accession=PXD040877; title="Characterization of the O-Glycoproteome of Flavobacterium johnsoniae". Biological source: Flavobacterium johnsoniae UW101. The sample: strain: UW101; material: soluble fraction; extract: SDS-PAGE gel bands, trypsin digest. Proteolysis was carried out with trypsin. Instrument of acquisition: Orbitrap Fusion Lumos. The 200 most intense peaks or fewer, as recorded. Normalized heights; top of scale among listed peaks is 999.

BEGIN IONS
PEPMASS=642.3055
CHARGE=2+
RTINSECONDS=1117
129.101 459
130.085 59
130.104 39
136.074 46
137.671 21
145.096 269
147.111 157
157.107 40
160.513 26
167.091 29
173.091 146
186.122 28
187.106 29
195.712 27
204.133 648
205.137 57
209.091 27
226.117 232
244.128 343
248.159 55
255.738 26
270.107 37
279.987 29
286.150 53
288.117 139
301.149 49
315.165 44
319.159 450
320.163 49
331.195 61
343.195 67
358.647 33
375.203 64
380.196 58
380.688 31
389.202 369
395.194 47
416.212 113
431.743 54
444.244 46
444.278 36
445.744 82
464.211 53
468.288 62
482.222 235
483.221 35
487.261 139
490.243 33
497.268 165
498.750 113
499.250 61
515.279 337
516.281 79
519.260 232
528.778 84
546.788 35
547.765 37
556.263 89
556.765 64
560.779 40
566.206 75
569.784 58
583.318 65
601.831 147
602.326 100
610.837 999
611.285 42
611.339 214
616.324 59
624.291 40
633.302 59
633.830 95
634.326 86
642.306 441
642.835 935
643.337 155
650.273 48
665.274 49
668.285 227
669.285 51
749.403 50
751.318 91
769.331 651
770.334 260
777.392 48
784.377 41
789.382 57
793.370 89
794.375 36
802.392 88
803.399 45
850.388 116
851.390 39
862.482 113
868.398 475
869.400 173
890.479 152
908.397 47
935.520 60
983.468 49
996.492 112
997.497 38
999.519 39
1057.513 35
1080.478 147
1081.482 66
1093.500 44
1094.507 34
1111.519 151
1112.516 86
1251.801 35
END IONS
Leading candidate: TADKVTGEYN(deam)GK
Conf.: 99%
PTMs: deamidation on N10
Elemental formula: C54H86N14O22
Theoretical neutral mass: 1282.6041 Da
Share of listed intensity explained: 58%
Bond coverage: 9 of 11
From protein: Colicin import membrane protein (Fjoh_0540, A5FMK2)
Species: Flavobacterium johnsoniae
Order not fixed by the main ion series: T1-A2, G7-E8
What each peak is:
- 129.101: y1-H2O
- 130.085: y1-NH3
- 130.104: y1-H2O isotope
- 136.074: Imm-Y
- 145.096: a2
- 147.111: y1
- 173.091: b2
- 186.122: y2-H2O
- 187.106: y2-NH3
- 204.133: y2
- 205.137: y2 isotope
- 244.128: internal-DK
- 270.107: b3-H2O
- 288.117: b3
- 301.149: y3-H2O
- 315.165: internal-ADK
- 319.159: y3
- 320.163: y3 isotope
- 343.195: internal-DKV
- 416.212: b4
- 444.244: internal-DKVT
- 464.211: y4-H2O
- 482.222: y4
- 483.221: y4 isotope
- 497.268: b5-H2O
- 498.750: y9++
- 499.250: y9++ isotope
- 515.279: b5
- 516.281: b5 isotope
- 556.263: y10++
- 556.765: y10++ isotope
- 616.324: b6
- 633.302: prec-H2O++
- 642.306: prec++
- 650.273: y6-H2O
- 668.285: y6
- 669.285: y6 isotope
- 751.318: y7-H2O
- 769.331: y7
- 770.334: y7 isotope
- 784.377: b8-H2O
- 802.392: b8
- 803.399: b8 isotope
- 850.388: y8-H2O
- 851.390: y8-H2O isotope
- 868.398: y8
- 869.400: y8 isotope
- 996.492: y9
- 997.497: y9 isotope
- 1080.478: b10
- 1081.482: b10 isotope
- 1093.500: y10-H2O
- 1094.507: y10-H2O isotope
- 1111.519: y10
- 1112.516: y10 isotope